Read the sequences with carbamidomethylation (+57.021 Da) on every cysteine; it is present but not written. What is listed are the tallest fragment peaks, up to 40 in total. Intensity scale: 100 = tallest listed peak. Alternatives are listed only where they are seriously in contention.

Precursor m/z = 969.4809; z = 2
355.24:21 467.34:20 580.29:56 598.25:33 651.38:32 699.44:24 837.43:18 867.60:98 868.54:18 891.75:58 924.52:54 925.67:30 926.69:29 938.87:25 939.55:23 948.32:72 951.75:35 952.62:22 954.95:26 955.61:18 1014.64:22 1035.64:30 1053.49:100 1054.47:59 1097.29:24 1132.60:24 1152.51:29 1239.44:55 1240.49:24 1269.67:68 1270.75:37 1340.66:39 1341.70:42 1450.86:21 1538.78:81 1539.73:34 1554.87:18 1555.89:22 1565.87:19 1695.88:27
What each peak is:
355.24: y3-H2O
467.34: b5-H2O
580.29: b6-H2O
598.25: b6
651.38: y5
699.44: b7
837.43: y6
867.60: b9-H2O
868.54: b9-H2O M+1
891.75: y16²⁺
924.52: y7
925.67: y7 M+1
1014.64: b10
1053.49: y8
1054.47: y8 M+1
1152.51: y9
1239.44: y10
1240.49: y10 M+1
1269.67: b12-H2O
1270.75: b12-H2O M+1
1340.66: y11
1450.86: b13
1554.87: y13
1555.89: y13 M+1
1565.87: b14
Possible peptides:
#1 [Carbamyl]-LGGLTITSVESWYDEPK | likely
Measured neutral mass: 1936.947 Da

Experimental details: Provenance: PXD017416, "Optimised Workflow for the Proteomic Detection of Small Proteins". The sample was obtained from Bacillus subtilis subsp. subtilis str. 168. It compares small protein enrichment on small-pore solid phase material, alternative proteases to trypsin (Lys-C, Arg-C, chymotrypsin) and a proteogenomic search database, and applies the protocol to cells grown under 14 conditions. Sample conditions: strain: 168 trp+; material: cells; extract: Lys-C digest; method: LTQ Orbitrap Elite, CID. Proteins were digested with trypsin. MS2 fragmentation method: CID. Fragment masses are of low resolution, good to about 0.5 m/z.